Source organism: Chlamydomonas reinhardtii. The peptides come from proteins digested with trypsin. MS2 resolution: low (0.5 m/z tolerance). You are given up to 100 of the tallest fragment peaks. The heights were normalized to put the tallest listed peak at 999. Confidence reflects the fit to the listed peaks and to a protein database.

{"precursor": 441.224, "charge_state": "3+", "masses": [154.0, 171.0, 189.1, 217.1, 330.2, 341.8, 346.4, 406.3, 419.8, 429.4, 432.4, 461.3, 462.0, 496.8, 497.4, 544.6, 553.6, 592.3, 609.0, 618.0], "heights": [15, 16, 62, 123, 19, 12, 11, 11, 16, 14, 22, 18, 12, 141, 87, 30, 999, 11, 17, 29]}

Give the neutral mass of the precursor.
Applying (m/z − 1.00728) × 3 yields 1320.650 Da.

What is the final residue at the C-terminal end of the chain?
K (lysine).

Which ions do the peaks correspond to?
189.1 [a2] | 217.1 [b2] | 496.8 [y9²⁺] | 544.6 [y10-H2O²⁺] | 553.6 [y10²⁺] | 618.0 [y11²⁺]

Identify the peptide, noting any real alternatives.
SEIATEVADMKK (secure, 99%)